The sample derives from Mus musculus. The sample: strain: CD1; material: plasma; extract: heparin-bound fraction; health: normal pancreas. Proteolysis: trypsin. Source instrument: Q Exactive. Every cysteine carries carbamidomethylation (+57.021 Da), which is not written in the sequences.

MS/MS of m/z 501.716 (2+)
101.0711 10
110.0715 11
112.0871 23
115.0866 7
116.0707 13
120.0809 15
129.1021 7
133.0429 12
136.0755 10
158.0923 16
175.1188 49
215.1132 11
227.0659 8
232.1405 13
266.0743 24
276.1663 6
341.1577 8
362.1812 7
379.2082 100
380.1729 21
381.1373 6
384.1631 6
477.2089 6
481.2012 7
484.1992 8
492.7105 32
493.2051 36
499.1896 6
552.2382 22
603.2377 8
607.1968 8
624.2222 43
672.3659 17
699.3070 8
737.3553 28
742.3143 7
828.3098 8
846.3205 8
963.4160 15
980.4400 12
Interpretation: QDGSVDFGR with a sodium ion in place of a proton (+21.982 Da); the site is not settled
Probability correct: 90%
Runners-up: n/a
Protein match: Fibrinogen beta chain (Fgb, Q8K0E8); Protein positions: 276-284; Species: Mus musculus; Measured neutral mass: 1001.417 Da
Annotation: y3 at 379.2082, y1 at 175.1188, b6 at 624.2222, prec-NH3++ at 493.2051, prec-H2O++ at 492.7105, y7 at 737.3553, b2 at 266.0743, imm. R-NH3 at 112.0871, y1-NH3 at 158.0923, imm. F at 120.0809, y2 at 232.1405, y2-NH3 at 215.1132, a1 at 101.0711, b8 at 828.3098, b6-NH3 at 607.1968, y3-NH3 at 362.1812, internal D[Cation:Na]GSV at 381.1373, y4-NH3 at 477.2089